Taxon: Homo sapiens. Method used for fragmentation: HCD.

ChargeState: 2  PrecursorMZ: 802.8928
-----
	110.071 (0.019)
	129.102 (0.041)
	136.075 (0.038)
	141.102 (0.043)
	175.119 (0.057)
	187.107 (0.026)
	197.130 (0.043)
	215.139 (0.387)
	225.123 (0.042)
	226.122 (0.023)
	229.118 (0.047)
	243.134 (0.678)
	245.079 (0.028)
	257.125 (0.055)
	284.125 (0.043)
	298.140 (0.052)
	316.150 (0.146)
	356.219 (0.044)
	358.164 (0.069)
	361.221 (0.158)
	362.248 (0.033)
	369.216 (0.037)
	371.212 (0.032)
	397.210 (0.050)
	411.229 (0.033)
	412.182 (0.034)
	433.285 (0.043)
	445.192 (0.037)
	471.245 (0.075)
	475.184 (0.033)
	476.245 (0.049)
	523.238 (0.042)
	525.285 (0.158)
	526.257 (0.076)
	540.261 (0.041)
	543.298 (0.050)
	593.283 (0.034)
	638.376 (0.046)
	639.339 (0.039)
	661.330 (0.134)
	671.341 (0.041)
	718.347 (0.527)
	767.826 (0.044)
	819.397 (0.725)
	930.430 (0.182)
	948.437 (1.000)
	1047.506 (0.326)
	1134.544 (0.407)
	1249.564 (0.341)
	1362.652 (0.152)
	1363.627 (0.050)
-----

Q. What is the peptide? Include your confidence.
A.
1) LELDSVETGGQDSVR (0.99)

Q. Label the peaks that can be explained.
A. 175.119 [y1], 361.221 [y3], 476.245 [y4], 661.330 [y6], 718.347 [y7], 819.397 [y8], 948.437 [y9], 1047.506 [y10], 1134.544 [y11], 1249.564 [y12], 1362.652 [y13], 243.134 [b2], 356.219 [b3], 471.245 [b4], 930.430 [y9-H2O], 225.123 [b2-H2O], 540.261 [b5-H2O], 639.339 [b6-H2O], 215.139 [a2], 187.107 [internal SV], 229.118 [internal LD], 298.140 [internal LDS-H2O], 316.150 [internal LDS], 358.164 [internal ELD], 445.192 [internal ELDS]